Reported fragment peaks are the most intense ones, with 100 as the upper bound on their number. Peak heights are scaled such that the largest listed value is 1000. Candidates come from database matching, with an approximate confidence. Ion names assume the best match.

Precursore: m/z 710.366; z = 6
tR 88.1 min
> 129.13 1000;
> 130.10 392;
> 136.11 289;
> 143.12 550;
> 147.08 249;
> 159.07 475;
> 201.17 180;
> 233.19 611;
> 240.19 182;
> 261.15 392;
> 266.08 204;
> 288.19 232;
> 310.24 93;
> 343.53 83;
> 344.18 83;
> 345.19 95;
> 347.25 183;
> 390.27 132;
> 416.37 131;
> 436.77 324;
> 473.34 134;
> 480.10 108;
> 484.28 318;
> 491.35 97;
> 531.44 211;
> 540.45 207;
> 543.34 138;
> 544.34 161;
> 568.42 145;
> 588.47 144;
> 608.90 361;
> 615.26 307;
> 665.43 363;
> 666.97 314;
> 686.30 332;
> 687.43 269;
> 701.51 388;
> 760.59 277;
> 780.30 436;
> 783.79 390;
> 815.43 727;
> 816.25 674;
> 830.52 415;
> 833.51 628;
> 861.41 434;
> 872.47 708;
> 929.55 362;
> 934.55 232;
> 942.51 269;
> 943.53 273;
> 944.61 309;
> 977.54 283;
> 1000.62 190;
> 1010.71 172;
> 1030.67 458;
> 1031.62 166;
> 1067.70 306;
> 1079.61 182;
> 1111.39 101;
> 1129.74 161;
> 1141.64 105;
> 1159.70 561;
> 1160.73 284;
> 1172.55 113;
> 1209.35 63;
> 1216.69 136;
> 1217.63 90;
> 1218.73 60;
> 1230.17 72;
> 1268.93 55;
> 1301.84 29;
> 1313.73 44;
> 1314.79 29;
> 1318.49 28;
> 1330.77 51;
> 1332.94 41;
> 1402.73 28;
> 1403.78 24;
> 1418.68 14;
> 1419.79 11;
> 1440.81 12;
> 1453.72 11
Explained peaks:
m/z 147.08: y1+
m/z 345.19: y3+
m/z 416.37: y4+
m/z 872.47: y8+
m/z 436.77: y8++
m/z 1000.62: y9+
m/z 1216.69: y11+
m/z 608.90: y11++
m/z 944.61: y17++
m/z 934.55: y24+++
m/z 977.54: y25+++
m/z 266.08: b2+
m/z 484.28: b4+
m/z 615.26: b5+
m/z 686.30: b6+
m/z 815.43: b7+
m/z 129.13: y1-H2O+
m/z 1301.84: y34-H2O+++
m/z 1172.55: a11+
m/z 1129.74: y10+ or y20++
m/z 159.07: W immonium
m/z 1217.63: y11+ iso1
Assignment: HQAFMAELASNKEWLDKIEKEGMQLISEKPETEAVVK (confidence 99%)
Chemical formula: C188H302N48O60S2; Matched intensity: 34%; Backbone bonds with an ion: 14 of 36; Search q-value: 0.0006; Neutral mass: 4256.152 Da

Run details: The origin of the sample is Mus musculus. Conditions of this sample: strain: TX1072 female embryonic stem cell line or derived clone; material: embryonic stem cell nuclear extract; extract: anti-FLAG immunoprecipitation, on-bead digest. Digestion: trypsin. The instrument was Orbitrap Fusion, and the fragmentation method was HCD. Fragment masses are of low resolution, good to about 0.5 m/z.